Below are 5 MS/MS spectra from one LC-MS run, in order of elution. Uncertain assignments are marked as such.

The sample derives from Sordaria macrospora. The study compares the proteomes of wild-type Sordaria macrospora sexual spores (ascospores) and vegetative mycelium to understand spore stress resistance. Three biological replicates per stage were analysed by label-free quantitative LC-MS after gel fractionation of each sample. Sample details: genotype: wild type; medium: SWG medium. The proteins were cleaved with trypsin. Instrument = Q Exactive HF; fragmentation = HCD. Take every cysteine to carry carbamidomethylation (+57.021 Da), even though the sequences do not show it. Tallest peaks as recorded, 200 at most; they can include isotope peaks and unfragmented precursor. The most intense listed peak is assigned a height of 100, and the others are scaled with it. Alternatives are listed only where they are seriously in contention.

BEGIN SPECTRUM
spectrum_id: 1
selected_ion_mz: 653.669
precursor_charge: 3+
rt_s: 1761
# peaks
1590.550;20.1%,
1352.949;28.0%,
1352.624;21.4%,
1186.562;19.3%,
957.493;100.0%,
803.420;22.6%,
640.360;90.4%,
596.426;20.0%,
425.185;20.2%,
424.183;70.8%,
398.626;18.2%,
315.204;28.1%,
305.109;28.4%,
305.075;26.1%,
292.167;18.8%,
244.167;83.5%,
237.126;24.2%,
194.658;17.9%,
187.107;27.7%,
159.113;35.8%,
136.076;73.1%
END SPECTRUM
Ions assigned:
| m/z | ion |
|---|---|
| 136.076 | imm(Y) |
| 159.113 | a_2 |
| 187.107 | b_2 |
| 244.167 | y_2 |
| 315.204 | y_3 |
| 640.360 | y_6 |
| 803.420 | y_7 |
| 957.493 | y_9 |
| 1186.562 | y_11 |
Best match: VSTYKPPNN(+0.98)GPYPIDAPK
P(correct): 80%
Alternatives: VSTYKPPN(+0.98)NGPYPIDAPK, probability 5%

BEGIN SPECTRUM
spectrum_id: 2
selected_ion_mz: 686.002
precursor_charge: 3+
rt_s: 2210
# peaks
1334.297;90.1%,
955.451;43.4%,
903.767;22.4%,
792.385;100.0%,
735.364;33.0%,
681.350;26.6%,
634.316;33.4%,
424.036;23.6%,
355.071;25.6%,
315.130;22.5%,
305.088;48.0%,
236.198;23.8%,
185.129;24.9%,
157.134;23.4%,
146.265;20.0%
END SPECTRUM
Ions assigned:
| m/z | ion |
|---|---|
| 157.134 | a_2 |
| 185.129 | b_2 |
| 315.130 | internal AEN |
| 634.316 | y_5 |
| 735.364 | y_6 |
| 792.385 | y_7 |
| 955.451 | y_8 |
Best match: LAENANIINM(+15.99)YGTTETQR as its M+1 isotope
P(correct): 85%
Calculated monoisotopic mass: 2053.9739 Da

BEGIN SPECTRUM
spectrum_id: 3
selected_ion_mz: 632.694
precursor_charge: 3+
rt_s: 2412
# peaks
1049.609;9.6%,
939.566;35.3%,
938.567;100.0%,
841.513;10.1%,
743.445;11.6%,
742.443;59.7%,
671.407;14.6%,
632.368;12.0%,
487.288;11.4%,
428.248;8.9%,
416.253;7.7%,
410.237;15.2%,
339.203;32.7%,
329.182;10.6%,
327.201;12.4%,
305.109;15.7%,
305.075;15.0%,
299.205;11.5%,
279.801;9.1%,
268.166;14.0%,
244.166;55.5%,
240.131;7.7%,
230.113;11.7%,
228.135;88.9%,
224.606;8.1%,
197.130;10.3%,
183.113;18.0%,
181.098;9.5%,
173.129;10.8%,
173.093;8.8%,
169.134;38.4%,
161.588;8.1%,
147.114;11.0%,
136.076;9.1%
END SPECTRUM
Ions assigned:
| m/z | ion |
|---|---|
| 147.114 | y_1 |
| 169.134 | internal PV-CO |
| 173.093 | internal TA |
| 197.130 | internal PV |
| 228.135 | b_3 |
| 230.113 | internal TQ |
| 244.166 | y_2 |
| 268.166 | internal PVA |
| 299.205 | a_4 |
| 327.201 | b_4 |
| 339.203 | internal PVAA |
| 410.237 | b_5-H2O |
| 416.253 | y_4 |
| 428.248 | b_5 |
| 487.288 | y_5 |
| 671.407 | y_7 |
| 742.443 | y_8 |
| 743.445 | y_8 13C |
| 841.513 | y_9 |
| 938.567 | y_10 |
| 939.566 | y_10 13C |
| 1049.609 | y_11-NH3 |
Best match: AGVVTATTQQPVAALATAPK as its M+1 isotope
P(correct): 98%
Calculated monoisotopic mass: 1894.0524 Da

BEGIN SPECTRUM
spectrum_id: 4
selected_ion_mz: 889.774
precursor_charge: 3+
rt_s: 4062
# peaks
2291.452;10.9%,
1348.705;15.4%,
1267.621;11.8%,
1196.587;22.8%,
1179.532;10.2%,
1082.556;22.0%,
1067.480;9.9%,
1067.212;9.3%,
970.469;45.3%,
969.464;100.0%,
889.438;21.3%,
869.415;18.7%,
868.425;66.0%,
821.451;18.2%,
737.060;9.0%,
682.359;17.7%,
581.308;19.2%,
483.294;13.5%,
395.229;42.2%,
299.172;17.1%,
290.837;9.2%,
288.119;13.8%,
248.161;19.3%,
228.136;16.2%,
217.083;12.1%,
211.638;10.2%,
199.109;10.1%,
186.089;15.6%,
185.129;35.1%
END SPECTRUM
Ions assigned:
| m/z | ion |
|---|---|
| 185.129 | b_2 |
| 186.089 | internal NA |
| 217.083 | internal ES |
| 228.136 | internal LN |
| 248.161 | y_2 |
| 288.119 | internal SEA |
| 299.172 | internal LNA |
| 395.229 | y_3 |
| 483.294 | b_5 |
| 581.308 | y_4 |
| 682.359 | y_5 |
| 821.451 | b_8-NH3 |
| 868.425 | y_7 |
| 889.438 | prec+++ |
| 969.464 | y_8 |
| 970.469 | y_8 13C |
| 1082.556 | y_9 |
| 1196.587 | y_10 |
| 1267.621 | y_11 |
Best match: AILNAQNLEESSEANLTGETWFTK as its M+1 isotope
P(correct): 85%
Calculated monoisotopic mass: 2665.2871 Da

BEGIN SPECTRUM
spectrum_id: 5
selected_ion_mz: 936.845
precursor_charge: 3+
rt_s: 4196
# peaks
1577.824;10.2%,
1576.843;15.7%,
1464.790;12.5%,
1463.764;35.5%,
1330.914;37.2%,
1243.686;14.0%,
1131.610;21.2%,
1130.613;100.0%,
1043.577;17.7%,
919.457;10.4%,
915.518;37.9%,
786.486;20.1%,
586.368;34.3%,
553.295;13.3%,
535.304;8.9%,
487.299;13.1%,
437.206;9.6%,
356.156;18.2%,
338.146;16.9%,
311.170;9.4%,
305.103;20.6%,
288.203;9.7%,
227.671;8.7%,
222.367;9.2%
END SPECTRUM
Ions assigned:
| m/z | ion |
|---|---|
| 288.203 | y_2 |
| 311.170 | internal PGGV |
| 338.146 | b_5-H2O |
| 356.156 | b_5 |
| 437.206 | b_6-H2O |
| 487.299 | y_4 |
| 553.295 | internal PGGVEI |
| 586.368 | y_5 |
| 786.486 | y_7 |
| 915.518 | y_8 |
| 1043.577 | y_9 |
| 1130.613 | y_10 |
| 1131.610 | y_10 13C |
| 1243.686 | y_11 |
| 1463.764 | y_13 |
| 1576.843 | y_14 |
Best match: SGPGGVEIIVGHQLGYISQETVVQALR as its M+1 isotope
P(correct): 90%
Calculated monoisotopic mass: 2806.4977 Da